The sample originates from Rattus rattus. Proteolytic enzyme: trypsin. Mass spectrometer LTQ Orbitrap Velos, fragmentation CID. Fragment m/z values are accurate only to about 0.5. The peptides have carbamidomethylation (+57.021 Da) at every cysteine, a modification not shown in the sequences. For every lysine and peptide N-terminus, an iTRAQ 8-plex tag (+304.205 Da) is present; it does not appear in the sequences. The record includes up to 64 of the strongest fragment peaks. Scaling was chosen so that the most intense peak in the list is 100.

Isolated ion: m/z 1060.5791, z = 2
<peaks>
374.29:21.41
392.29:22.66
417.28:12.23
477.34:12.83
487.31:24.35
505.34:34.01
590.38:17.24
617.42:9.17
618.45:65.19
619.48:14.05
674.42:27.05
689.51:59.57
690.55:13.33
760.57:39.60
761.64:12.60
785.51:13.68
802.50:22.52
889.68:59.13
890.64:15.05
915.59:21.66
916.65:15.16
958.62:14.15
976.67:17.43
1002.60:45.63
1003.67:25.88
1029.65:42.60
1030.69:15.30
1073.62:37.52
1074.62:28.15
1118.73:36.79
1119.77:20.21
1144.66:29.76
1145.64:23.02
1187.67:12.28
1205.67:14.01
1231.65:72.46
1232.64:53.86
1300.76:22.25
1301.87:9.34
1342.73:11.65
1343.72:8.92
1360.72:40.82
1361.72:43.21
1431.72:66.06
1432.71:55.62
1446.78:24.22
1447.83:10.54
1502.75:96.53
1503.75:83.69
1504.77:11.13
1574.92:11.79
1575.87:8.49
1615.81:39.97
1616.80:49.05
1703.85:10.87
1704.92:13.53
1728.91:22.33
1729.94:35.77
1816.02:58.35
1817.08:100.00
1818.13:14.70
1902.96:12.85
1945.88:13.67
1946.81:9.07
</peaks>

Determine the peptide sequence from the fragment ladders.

In neutral form, the 2+ precursor at m/z 1060.5791 has a mass of 2119.144 Da.

y series | from C-terminus | start H2O + H+ (19.018):
y? 417.28: +398.26 = residues left unassigned
y? 617.42: +200.14 = a gap, perhaps A + E, or L/I + S, or T + V
y? 674.42: +57.00 = G
y? 802.50: +128.08 = Q
y? 915.59: +113.09 = L/I
y? 1002.60: +87.01 = S
y? 1073.62: +71.02 = A
y? 1144.66: +71.04 = A
y? 1231.65: +86.99 = S
y? 1360.72: +129.07 = E
y? 1431.72: +71.00 = A
y? 1502.75: +71.03 = A
y? 1615.81: +113.06 = L/I
y? 1728.91: +113.10 = L/I
Gap between the last y ion and the whole peptide (MH+): 391.24 = S with the terminal +304.21

Reading the b ions from the N-terminus, with a proton (1.007) as the start:
b1 392.29: +391.28 = S with the terminal +304.21
b2 505.34: +113.05 = L/I
b3 618.45: +113.11 = L/I
b4 689.51: +71.06 = A
b5 760.57: +71.06 = A
b6 889.68: +129.11 = E
b7 976.67: +86.99 = S
b9 1118.73: +142.06 = possibly A + A
b10 1205.67: +86.94 = S
b12 1446.78: +241.11 = a gap, perhaps L/I + Q
b? 1574.92: +128.14 = a gap, perhaps Q, or A + G
b? 1703.85: +128.93 = E
b? 1817.08: +113.23 = L/I
Between the last b ion and the whole peptide (MH+ - H2O): 285.06 = a gap, perhaps E + R, or V + W

From b 1574.92, y 617.42 and the neutral mass: 71.18 = A

That gives SLLAAESAASLQGAEL{285.06}; these steps do not settle the rest. L = Leu or Ile.

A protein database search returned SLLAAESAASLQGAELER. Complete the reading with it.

ER weighs 285.144, for the gap of 285.06.
Its calculated mass is 2119.143 Da, and the precursor gives 2119.144.

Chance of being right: 99%
Marked peaks: b1 at 392.29, y3 at 417.28, a2 at 477.34, b2-H2O at 487.31, b2 at 505.34, a3 at 590.38, y5 at 617.42, b3 at 618.45, b3 isotope at 619.48, y6 at 674.42, b4 at 689.51, b4 isotope at 690.55, b5 at 760.57, b5 isotope at 761.64, y7-NH3 at 785.51, y7 at 802.50, b6 at 889.68, b6 isotope at 890.64, y8 at 915.59, y8 isotope at 916.65, b7-H2O at 958.62, b7 at 976.67, y9 at 1002.60, y9 isotope at 1003.67, b8-H2O at 1029.65, b8-H2O isotope at 1030.69, y10 at 1073.62, y10 isotope at 1074.62, b9 at 1118.73, b9 isotope at 1119.77, y11 at 1144.66, y11 isotope at 1145.64, b10-H2O at 1187.67, b10 at 1205.67, y12 at 1231.65, y12 isotope at 1232.64, b11-H2O at 1300.76, b11-H2O isotope at 1301.87, y13-H2O at 1342.73, y13 at 1360.72, y13 isotope at 1361.72, y14 at 1431.72, y14 isotope at 1432.71, b12 at 1446.78, b12 isotope at 1447.83, y15 at 1502.75, y15 isotope at 1503.75, b14 at 1574.92, b14 isotope at 1575.87, y16 at 1615.81, y16 isotope at 1616.80, b15 at 1703.85, b15 isotope at 1704.92, y17 at 1728.91, b16 at 1817.08, b16 isotope at 1818.13